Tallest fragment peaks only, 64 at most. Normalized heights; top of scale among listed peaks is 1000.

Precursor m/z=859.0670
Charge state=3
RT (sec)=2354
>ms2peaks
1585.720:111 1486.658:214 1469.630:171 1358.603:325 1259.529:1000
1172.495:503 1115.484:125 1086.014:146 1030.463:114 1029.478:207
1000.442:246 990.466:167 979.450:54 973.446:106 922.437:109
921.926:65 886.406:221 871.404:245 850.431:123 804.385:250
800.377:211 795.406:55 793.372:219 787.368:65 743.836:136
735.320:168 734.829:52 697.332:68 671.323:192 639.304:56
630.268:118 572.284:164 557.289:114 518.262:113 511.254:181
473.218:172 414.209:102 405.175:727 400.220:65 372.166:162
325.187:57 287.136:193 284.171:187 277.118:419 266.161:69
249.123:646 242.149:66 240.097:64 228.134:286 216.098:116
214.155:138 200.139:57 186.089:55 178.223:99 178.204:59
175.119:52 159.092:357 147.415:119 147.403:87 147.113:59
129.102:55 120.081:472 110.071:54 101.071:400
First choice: FEQITNAWVQVSGDEAENC(cam)IHK, 99%
PTMs: carbamidomethylation on C19; Formula: C111H167N31O38S; Calculated mass: 2574.1809 Da; Bond coverage: 18 of 21; Measured neutral mass: 2574.179 Da; Residues the ladder does not order: F1-E2, T5-N6, C19-I20
Ion assignments:
mz,ion
1259.529,y11
405.175,b3
249.123,a2
1172.495,y10
120.081,imm F
277.118,b2
101.071,imm Q
159.092,imm W
1358.603,y12
228.134,internal-VQ
804.385,b7
1000.442,y8
871.404,y7
886.406,y15²⁺
793.372,y14²⁺
1486.658,y13
800.377,y6
1029.478,y18²⁺
287.136,internal-TNA
671.323,y5
284.171,y2
473.218,internal-TNAW
1469.630,y13-NH3
735.320,y13-NH3²⁺
990.466,b8
372.166,internal-NAW
1086.014,y19²⁺
214.155,internal-QI-CO
743.836,y13²⁺
1115.484,y9
630.268,y11²⁺
216.098,internal-TN
557.289,y4
518.262,b4
1585.720,y14
922.437,y16²⁺ isotope
973.446,b8-NH3
414.209,internal-WVQ
266.161,y2-H2O
242.149,internal-QI
400.220,internal-ITNA
787.368,b7-NH3
921.926,y16²⁺
147.113,y1
200.139,internal-VQ-CO
186.089,internal-NA
129.102,y1-H2O
110.071,imm H
734.829,y13-H2O²⁺

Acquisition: The sample: run type: standard; material: synthetic tryptic peptide pool. Acquisition details: instrument Orbitrap Fusion ETD, fragmentation HCD. Material: synthetic peptides.